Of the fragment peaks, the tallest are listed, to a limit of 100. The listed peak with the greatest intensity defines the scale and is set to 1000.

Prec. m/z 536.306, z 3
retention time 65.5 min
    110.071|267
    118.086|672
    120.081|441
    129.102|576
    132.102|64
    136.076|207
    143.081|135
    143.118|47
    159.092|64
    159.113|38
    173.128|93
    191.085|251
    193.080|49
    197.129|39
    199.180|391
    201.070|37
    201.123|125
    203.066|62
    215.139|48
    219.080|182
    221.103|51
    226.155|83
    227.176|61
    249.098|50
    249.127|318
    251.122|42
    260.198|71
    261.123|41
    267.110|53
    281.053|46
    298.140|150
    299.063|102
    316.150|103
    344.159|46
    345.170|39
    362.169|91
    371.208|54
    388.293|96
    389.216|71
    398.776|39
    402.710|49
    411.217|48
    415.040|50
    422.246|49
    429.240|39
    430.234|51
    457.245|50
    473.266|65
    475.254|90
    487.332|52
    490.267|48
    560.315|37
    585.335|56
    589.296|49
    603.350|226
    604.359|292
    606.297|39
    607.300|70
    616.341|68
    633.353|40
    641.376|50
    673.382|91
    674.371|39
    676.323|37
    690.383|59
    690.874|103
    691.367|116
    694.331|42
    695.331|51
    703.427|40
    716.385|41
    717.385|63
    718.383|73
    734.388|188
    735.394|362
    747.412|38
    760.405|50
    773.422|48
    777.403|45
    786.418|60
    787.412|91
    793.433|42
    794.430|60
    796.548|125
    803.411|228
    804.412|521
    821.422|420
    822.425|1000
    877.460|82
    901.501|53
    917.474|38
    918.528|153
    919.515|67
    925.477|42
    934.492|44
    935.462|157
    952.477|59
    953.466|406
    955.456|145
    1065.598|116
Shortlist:
  IIDSLFNTVTDKKI, 99%
Calculated mass: 1605.8978 Da | Matched intensity: 14% | Bond coverage: 9 of 13 | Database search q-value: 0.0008 | Protein's organism: Homo sapiens | Measured neutral mass: 1605.896 Da | Residues whose order the peaks leave open: N7-D11
Marked peaks: immonium F = 120.081, a2 = 199.180, y8 = 918.528, y9 = 1065.598, y12²⁺ = 690.874, y3 = 388.293, y2 = 260.198, y1 = 132.102, b2 = 227.176, y8-NH3 = 901.501, y11²⁺ = 633.353, b4 = 429.240, b12²⁺ = 674.371, y13²⁺ = 747.412
Apparently also in the isolation window: KPYTLMSMV [z=2] - y1 = 118.086, b2 = 226.155, y2 = 249.127, b3 = 389.216, b4 = 490.267, b5 = 603.350, b6 = 734.388, b7 = 821.422

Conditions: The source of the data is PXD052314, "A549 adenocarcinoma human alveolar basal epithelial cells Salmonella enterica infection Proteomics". Species in the dataset: Escherichia coli and Homo sapiens. The peptides were measured without protease digestion. Acquisition details: instrument Orbitrap Exploris 480, fragmentation HCD.